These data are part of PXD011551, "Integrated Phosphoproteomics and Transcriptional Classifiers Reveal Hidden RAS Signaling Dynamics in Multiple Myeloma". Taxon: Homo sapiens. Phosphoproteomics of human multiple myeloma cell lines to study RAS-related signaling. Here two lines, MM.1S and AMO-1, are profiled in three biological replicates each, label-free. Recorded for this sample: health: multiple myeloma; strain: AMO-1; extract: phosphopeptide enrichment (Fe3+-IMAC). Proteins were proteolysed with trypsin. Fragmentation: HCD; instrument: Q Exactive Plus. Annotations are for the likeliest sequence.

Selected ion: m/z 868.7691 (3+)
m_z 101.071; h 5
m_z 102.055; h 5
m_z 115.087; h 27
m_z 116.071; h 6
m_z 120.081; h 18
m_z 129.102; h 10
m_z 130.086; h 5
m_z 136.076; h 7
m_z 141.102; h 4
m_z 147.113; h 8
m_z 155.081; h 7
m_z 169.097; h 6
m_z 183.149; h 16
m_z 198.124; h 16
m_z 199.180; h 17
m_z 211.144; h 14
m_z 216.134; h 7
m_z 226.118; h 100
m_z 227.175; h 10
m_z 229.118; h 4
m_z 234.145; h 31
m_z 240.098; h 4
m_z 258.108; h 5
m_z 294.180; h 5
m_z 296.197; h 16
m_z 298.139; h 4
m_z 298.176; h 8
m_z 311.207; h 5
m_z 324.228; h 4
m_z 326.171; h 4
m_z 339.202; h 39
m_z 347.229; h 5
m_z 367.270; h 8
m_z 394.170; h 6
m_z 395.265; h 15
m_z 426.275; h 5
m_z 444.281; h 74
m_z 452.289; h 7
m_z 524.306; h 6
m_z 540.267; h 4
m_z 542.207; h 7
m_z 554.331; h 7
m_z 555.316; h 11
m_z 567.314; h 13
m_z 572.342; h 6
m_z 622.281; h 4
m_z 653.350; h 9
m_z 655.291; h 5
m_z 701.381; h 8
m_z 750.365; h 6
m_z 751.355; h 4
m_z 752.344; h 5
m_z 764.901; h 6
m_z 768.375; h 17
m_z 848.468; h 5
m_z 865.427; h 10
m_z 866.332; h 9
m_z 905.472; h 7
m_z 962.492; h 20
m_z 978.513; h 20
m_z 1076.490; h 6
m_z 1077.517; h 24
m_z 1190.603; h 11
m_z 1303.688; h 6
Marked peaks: int. PQ at 226.118 | y4 at 444.281 | int. LPQ at 339.202 | y2 at 234.145 | y10 at 1077.517 | y9 at 962.492 | b9-H3PO4 at 978.513 | immonium F at 120.081 | b7-H3PO4 at 768.375 | a2 at 199.180 | int. PL-CO at 183.149 | int. PQ-CO at 198.124 | b3-H3PO4 at 296.197 | b4-H3PO4 at 395.265 | int. PL at 211.144 | int. PQLLD at 567.314 | y11 at 1190.603 | y5-NH3 at 555.316 | b2 at 227.175 | b8-H3PO4 at 865.427 | y1-H2O at 129.102 | b6-H3PO4 at 653.350 | y1 at 147.113 | int. PLS at 298.176 | y6 at 701.381 | y2-H2O at 216.134 | int. LPQL at 452.289 | y5-H2O at 554.331 | y8 at 905.472 | b5-H3PO4 at 524.306 | y5 at 572.342 | y12 at 1303.688 | b9 at 1076.490 | y14^2 at 764.901 | b3 at 394.170 | immonium Q at 101.071 | y1-NH3 at 130.086 | y4-H2O at 426.275 | int. EQ at 258.108 | y3 at 347.229 | immonium E at 102.055 | int. EQ-H2O at 240.098 | int. VE at 229.118 | b5 at 622.281 | int. DPL at 326.171
Peptide candidates:
  IIS(ph)VEEDPLPQLLDGGFEQPLSK: confident, 99%
Modifications: phosphorylation on S3
Precursor mass error: +3.2 ppm
Share of listed intensity explained: 83%
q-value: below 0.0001
Protein's organism: Homo sapiens
Precursor neutral mass: 2603.285 Da
Residues whose order the peaks leave open: V4-E5, E6-L9, P10-Q11, G16-F17